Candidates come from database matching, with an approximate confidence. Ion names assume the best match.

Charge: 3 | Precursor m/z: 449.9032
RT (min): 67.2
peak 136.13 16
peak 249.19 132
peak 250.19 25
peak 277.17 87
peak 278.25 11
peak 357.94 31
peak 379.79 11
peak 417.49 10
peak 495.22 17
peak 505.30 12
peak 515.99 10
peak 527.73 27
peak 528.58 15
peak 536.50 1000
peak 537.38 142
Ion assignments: 536.50 y9++, 249.19 a2, 277.17 b2, 357.94 y9+++
Suggested sequence: YIPDEVIHYAK, low, 60%
Precursor neutral mass: 1346.688 Da

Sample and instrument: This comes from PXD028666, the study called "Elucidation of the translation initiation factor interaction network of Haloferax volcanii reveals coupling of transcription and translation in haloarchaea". The sample is from Haloferax volcanii. The study maps the protein-protein interaction network of archaeal translation initiation factors and RNA polymerase subunits in Haloferax volcanii. N-terminally His6-tagged baits were overproduced in deletion or wild-type strains, affinity isolated under high salt, and co-isolated proteins identified by LC-MS/MS, with DHFR-overproducing and empty-vector strains as negative controls, in three biological replicates. Nickel-chelating Sepharose affinity eluates dialyzed, trypsin digested, C18 desalted; nanoLC on 50 cm C18 column, Orbitrap Velos Pro, data-dependent CID or HCD MS/MS; Proteome Discoverer SEQUEST search. The sample: material: cytoplasmic extract, nickel affinity eluate; extract: His6-tag co-affinity isolation, tryptic digest. Digestion protease: trypsin. The instrument in this experiment was LTQ Orbitrap Velos; ions were fragmented by CID. Fragment masses are of low resolution, good to about 0.5 m/z.